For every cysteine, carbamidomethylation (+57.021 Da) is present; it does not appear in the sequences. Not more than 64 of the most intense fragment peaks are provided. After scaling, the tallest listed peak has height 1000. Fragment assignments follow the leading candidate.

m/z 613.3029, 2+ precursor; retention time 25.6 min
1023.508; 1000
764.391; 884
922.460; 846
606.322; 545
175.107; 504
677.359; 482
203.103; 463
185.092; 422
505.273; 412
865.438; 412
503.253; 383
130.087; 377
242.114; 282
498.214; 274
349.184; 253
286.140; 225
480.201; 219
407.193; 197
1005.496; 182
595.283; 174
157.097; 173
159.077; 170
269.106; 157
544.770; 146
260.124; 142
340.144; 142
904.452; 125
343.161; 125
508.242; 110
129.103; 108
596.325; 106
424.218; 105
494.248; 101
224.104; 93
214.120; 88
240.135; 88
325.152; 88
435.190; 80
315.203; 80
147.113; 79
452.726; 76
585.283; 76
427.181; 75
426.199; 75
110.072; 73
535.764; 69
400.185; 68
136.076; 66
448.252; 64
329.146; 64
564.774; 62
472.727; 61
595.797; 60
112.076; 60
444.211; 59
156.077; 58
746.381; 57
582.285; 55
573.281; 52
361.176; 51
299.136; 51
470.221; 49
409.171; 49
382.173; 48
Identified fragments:
129.103 → int GV-CO
157.097 → int GV
159.077 → int TG
175.107 → a2
185.092 → b2-H2O
203.103 → b2
242.114 → int TTG-H2O
260.124 → int TTG
286.140 → b3-H2O
343.161 → b4-H2O
349.184 → y3
361.176 → b4
424.218 → y9-H2O(2+)
444.211 → b5-H2O
448.252 → y4
452.726 → y10-H2O(2+)
503.253 → y11-H2O(2+)
505.273 → y5
606.322 → y6
677.359 → y7
746.381 → y8-H2O
764.391 → y8
865.438 → y9
904.452 → y10-H2O
922.460 → y10
1005.496 → y11-H2O
1023.508 → y11
Plausible peptides:
1. TTTGTSATGVSSR (prob. 99%)
PTMs: none | Elemental formula: C47H84N16O22 | Monoisotopic mass: 1224.5946 Da | Matched intensity: 69% | Backbone bonds with an ion: 9 of 12 | Order not shown by the fragments: S11-R13

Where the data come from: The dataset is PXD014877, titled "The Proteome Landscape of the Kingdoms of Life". Proteins were proteolysed with trypsin. Precursors were fragmented using HCD; instrument: Q Exactive.